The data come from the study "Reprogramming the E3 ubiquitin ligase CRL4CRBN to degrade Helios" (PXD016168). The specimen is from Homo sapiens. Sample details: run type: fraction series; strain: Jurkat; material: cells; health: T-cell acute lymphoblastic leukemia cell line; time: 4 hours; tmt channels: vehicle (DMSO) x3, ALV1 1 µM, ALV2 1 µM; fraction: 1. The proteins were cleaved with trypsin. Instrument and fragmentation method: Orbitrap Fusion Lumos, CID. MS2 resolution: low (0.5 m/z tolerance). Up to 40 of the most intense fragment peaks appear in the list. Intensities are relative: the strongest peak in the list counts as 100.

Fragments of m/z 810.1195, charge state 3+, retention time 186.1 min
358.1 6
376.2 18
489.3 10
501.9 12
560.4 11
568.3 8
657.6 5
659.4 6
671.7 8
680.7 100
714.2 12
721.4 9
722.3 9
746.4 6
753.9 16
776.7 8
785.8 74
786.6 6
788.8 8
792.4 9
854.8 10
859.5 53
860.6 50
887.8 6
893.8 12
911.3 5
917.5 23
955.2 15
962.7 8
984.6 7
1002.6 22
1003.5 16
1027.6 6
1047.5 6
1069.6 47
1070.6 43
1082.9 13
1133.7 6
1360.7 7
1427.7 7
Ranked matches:
1) [+229.1629]-QSATEIPLPM[+15.9949]LPLADTEK[+229.1629]	highly likely, 90%
PTMs: a TMT 6/10/11-plex tag on the N-terminus, oxidation on M10 and a TMT 6/10/11-plex tag on K18
Calculated mass: 2427.3337 Da
Mass error: +1.2 ppm
Bonds covered: 10 of 17
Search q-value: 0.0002
Protein match: Septin-1 (SEPTIN1, Q8WYJ6)
Species: Homo sapiens
Measured neutral mass: 2427.337 Da
Residues whose order the peaks leave open: S2-E5, P7-L8, P9-M10, P12-L13, D15-T16
What each peak is: {"b1": 358.1, "y1": 376.2, "y7^2+": 501.9, "b10^2+": 657.6, "y10^2+": 680.7, "b11^2+": 714.2, "y4": 721.4, "b5": 746.4, "y12^2+": 785.8, "y5": 792.4, "b14^2+": 854.8, "b6": 859.5, "b16^2+": 962.7, "y7-H2O": 984.6, "y7": 1002.6, "y7 isotope": 1003.5, "b8": 1069.6}